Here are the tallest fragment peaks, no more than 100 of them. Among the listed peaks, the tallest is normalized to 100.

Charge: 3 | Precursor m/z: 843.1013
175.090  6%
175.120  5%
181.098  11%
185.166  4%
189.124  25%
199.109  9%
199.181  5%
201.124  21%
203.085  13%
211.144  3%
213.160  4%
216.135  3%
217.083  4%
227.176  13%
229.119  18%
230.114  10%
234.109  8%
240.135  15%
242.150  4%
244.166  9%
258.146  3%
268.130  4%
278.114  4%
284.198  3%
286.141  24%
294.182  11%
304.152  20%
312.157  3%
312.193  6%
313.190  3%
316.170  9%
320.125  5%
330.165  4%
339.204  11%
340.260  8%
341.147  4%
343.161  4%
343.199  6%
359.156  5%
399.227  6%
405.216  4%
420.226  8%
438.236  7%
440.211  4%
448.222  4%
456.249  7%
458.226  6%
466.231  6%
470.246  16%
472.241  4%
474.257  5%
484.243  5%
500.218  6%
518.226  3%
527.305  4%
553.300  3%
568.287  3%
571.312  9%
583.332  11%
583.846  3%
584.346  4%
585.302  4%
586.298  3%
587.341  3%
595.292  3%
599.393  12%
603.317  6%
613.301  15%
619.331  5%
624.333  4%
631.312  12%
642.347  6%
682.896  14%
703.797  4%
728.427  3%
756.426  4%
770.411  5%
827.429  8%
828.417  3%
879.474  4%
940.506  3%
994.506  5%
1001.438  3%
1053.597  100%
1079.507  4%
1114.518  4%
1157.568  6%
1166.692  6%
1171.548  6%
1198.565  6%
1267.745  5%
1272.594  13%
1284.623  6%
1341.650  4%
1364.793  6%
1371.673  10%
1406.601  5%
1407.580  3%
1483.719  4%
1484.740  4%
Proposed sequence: VETQLAQGIADGTLNHEYLGIDGL, secure, 99%
Modifications: none
Chemical formula: C110H175N29O39
Calculated monoisotopic mass: 2526.2602 Da
Share of listed intensity explained: 28%
Bonds covered: 12 of 23
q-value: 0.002
Protein match: Aspartate aminotransferase (NEMVEDRAFT_v1g246662, A7SPW2)
Precursor neutral mass: 2526.282 Da
Residues the ladder does not order: V1-E2, A10-Y18, G20-I21, G23-L24
Annotation:
- y2, 189.124
- y3-H2O, 286.141
- a2, 201.124
- y3, 304.152
- b2, 229.119
- b5, 571.312
- b8, 827.429
- y5-H2O, 456.249
- b6, 642.347
- y4-H2O, 399.227
- internal-TQL, 343.199
- b4, 458.226
- b7, 770.411
- y5, 474.257
- internal-ETQ, 359.156
- b6-H2O, 624.333
- b3, 330.165
- b4-H2O, 440.211
- internal-ETQL, 472.241
- internal-GIDG, 343.161
- internal-ETQ-H2O, 341.147
- internal-GIA, 242.150
- internal-QLA, 313.190
- b3-H2O, 312.157
- b9, 940.506
- b5-H2O, 553.300
- internal-LGI, 284.198
- y6, 587.341

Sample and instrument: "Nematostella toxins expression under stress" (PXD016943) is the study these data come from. Sample source (organism): Nematostella vectensis. Experimental condition: material: whole polyps (3 females pooled); strain: North Carolina population; treatment: control (20 °C, normal conditions). Protein digestion was performed with trypsin. For these measurements the instrument was Q Exactive and fragmentation was done by HCD.